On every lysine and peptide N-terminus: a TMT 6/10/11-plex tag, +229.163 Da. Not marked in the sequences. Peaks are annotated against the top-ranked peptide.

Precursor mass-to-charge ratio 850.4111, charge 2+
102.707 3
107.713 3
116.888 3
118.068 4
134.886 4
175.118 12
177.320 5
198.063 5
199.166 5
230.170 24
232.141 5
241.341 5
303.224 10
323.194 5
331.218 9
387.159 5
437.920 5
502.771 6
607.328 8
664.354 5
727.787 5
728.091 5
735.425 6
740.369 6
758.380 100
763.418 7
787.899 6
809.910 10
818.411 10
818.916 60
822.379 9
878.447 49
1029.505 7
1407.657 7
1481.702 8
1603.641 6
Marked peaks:
175.118: y1
822.379: y7
331.218: b1
607.328: b3
664.354: b4
763.418: b5
878.447: b6
758.380: y7-CH4SO
303.224: a1
735.425: a5
818.411: p-CH4SO(2+)
230.170: tag ion
Top candidate: TFEGVDPQSTSM[Oxidation]R
Probability: 0.99
Mods: oxidation on M12; Elemental formula: C68[13C]4H115N18[15N]O26S; Error: -0.6 ppm; Matched intensity: 58%; Backbone bonds with an ion: 6 of 12; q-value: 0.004; Observed mass: 1698.808 Da; Stretches of unproven order: F2-E3, P7-M12

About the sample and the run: Species: Canis lupus familiaris. Sample details: strain: MDCK-II. Protein cleavage by trypsin. Instrument = Orbitrap Fusion Lumos.